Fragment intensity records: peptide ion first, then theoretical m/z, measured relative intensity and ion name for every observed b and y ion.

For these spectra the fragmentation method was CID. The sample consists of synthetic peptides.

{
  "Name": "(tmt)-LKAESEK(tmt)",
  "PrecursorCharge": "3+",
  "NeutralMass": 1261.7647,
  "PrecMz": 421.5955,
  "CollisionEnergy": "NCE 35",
  "mass_to_charge": [188.642, 236.178, 253.163, 271.697, 296.679, 336.218, 343.254, 361.200, 376.276, 379.734, 396.719, 444.255, 460.766, 471.349, 505.318, 542.386, 592.350, 671.429, 721.393, 758.461],
  "height": [3.0, 3.0, 2.0, 8.0, 26.0, 45.0, 13.0, 7.0, 58.0, 24.0, 19.0, 12.0, 1.0, 59.0, 36.0, 31.0, 100.0, 18.0, 2.0, 1.0],
  "label": ["y1 2+", "b2 2+", "y2 2+", "b3 2+", "y3 2+", "b4 2+", "b1", "y4 2+", "y1", "b5 2+", "y5 2+", "b6 2+", "y6 2+", "b2", "y2", "b3", "y3", "b4", "y4", "b5"]
}

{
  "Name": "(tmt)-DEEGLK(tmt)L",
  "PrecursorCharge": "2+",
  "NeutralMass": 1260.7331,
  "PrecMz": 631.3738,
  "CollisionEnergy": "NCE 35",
  "mass_to_charge": [345.197, 459.279, 474.240, 489.360, 565.827, 602.444, 603.282, 659.465, 660.304, 773.388, 788.508, 917.551],
  "height": [34.9, 2.4, 36.1, 39.8, 100.0, 14.5, 74.7, 50.6, 22.9, 21.7, 31.3, 34.9],
  "label": ["b1", "y6 2+", "b2", "y2", "b6 2+", "y3", "b3", "y4", "b4", "b5", "y5", "y6"]
}

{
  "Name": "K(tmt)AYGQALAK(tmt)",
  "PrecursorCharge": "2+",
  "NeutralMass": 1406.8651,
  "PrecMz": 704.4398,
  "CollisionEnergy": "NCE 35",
  "mass_to_charge": [325.197, 376.276, 380.250, 389.226, 408.761, 424.745, 429.302, 447.313, 481.287, 490.292, 516.806, 525.811, 560.397, 592.366, 631.434, 649.387, 759.493, 777.446, 816.514, 848.483, 961.567, 979.577, 1032.604, 1050.615],
  "height": [2.1, 100.0, 4.2, 2.1, 4.2, 6.2, 39.6, 81.2, 4.2, 4.2, 12.5, 2.1, 45.8, 50.0, 56.2, 43.8, 12.5, 31.2, 56.2, 43.8, 56.2, 56.2, 77.1, 33.3],
  "label": ["b4 2+", "y1", "y5 2+", "b5 2+", "y6 2+", "b6 2+", "b2", "y2", "b7 2+", "y7 2+", "b8 2+", "y8 2+", "y3", "b3", "y4", "b4", "y5", "b5", "y6", "b6", "b7", "y7", "b8", "y8"]
}

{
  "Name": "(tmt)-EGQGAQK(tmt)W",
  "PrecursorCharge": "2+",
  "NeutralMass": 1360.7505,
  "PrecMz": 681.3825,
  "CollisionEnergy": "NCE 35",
  "mass_to_charge": [359.213, 416.234, 544.293, 562.355, 579.338, 601.314, 672.351, 690.414, 761.451, 800.410, 818.472, 946.531, 1003.552],
  "height": [30.0, 13.0, 28.0, 28.0, 100.0, 18.0, 72.0, 11.0, 12.0, 28.0, 49.0, 8.0, 61.0],
  "label": ["b1", "b2", "b3", "y2", "b7 2+", "b4", "b5", "y3", "y4", "b6", "y5", "y6", "y7"]
}

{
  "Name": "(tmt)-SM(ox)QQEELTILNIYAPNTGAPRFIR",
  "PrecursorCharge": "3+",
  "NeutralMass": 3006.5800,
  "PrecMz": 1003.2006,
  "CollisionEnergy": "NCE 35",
  "mass_to_charge": [564.817, 959.039, 1015.581, 1080.102, 1128.627, 1346.200, 1417.241, 1418.740],
  "height": [33.3, 33.3, 33.3, 33.3, 33.3, 33.3, 100.0, 33.3],
  "label": ["y10 2+", "y17 2+", "y18 2+", "y19 2+", "y10", "y23 2+", "b23 2+", "b10"]
}

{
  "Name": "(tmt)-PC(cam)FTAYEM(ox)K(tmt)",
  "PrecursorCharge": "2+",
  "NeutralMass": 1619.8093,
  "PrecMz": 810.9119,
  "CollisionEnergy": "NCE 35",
  "mass_to_charge": [376.276, 487.254, 523.311, 634.322, 652.354, 735.370, 815.417, 886.454, 969.470, 987.502, 1098.513, 1134.570, 1245.548, 1294.601],
  "height": [28.0, 28.0, 33.0, 40.0, 15.0, 65.0, 1.0, 25.0, 36.0, 34.0, 100.0, 13.0, 14.0, 7.0],
  "label": ["y1", "b2", "y2", "b3", "y3", "b4", "y4", "y5", "b6", "y6", "b7", "y7", "b8", "y8"]
}

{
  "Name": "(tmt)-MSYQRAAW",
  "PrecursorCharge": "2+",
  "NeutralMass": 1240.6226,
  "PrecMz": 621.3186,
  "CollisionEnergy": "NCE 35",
  "mass_to_charge": [205.097, 276.134, 316.169, 347.171, 361.211, 397.701, 441.217, 448.243, 483.755, 503.272, 519.274, 611.306, 631.331, 739.365, 794.394, 881.426, 895.466, 966.503, 1037.540],
  "height": [9.0, 7.0, 2.0, 1.0, 8.0, 2.0, 2.0, 56.0, 60.0, 9.0, 100.0, 14.0, 3.0, 8.0, 5.0, 14.0, 11.0, 12.0, 20.0],
  "label": ["y1", "y2", "y5 2+", "y3", "b1", "y6 2+", "y7 2+", "b2", "b6 2+", "y4", "b7 2+", "b3", "y5", "b4", "y6", "y7", "b5", "b6", "b7"]
}

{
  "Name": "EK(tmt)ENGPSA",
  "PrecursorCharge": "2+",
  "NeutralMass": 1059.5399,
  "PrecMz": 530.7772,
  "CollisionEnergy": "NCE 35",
  "mass_to_charge": [177.087, 274.140, 331.161, 365.700, 442.737, 445.204, 466.256, 486.253, 487.308, 574.247, 616.350, 730.393, 787.415, 884.468, 931.505],
  "height": [2.0, 27.0, 13.0, 3.0, 22.0, 24.0, 9.0, 94.0, 100.0, 12.0, 16.0, 18.0, 30.0, 1.0, 1.0],
  "label": ["y2", "y3", "y4", "b4 2+", "b6 2+", "y5", "y7 2+", "b7 2+", "b2", "y6", "b3", "b4", "b5", "b6", "y7"]
}